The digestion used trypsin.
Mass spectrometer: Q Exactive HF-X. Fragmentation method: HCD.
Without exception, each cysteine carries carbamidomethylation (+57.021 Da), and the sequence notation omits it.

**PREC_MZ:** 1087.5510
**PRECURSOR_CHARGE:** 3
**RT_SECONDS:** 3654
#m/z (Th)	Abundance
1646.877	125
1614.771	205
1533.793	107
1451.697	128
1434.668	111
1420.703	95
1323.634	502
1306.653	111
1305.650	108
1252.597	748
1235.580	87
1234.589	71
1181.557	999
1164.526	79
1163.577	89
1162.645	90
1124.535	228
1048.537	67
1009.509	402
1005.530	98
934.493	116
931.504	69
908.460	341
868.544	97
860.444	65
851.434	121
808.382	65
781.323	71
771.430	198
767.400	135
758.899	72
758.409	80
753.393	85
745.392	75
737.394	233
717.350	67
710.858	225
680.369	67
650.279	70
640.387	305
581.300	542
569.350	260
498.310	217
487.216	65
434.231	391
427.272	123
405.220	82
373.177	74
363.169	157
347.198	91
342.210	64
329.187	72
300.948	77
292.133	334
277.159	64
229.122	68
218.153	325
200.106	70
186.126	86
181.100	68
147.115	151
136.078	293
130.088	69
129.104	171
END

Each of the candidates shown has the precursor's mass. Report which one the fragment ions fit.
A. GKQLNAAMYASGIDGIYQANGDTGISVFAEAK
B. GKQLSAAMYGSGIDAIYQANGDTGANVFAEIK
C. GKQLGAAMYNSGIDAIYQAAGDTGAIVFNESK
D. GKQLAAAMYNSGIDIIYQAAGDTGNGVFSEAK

Chosen: D (GKQLAAAMYNSGIDIIYQAAGDTGNGVFSEAK).

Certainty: 99%
Marked peaks:
129.10 → y1-H2O
130.09 → y1-NH3
136.08 → imm. Y
147.12 → y1
186.13 → b2
200.11 → internal QA
218.15 → y2
229.12 → internal ID
277.16 → internal IY
292.13 → internal YQ
329.19 → y3-H2O
347.20 → y3
363.17 → internal YQA
373.18 → internal SGID
405.22 → internal IYQ
427.27 → b4
434.23 → y4
498.31 → b5
569.35 → b6
581.30 → y5
640.39 → b7
680.37 → y6
710.86 → b14(2+)
717.35 → y15-H2O(2+)
737.39 → y7
767.40 → b15(2+)
771.43 → b8
851.43 → y8
908.46 → y9
934.49 → b9
1009.51 → y10
1048.54 → b10
1124.54 → y11
1164.53 → y12-NH3
1181.56 → y12
1234.59 → y13-H2O
1235.58 → y13-NH3
1252.60 → y13
1323.63 → y14
1420.70 → b14
1434.67 → y15-NH3
1451.70 → y15
1533.79 → b15
1614.77 → y16
1646.88 → b16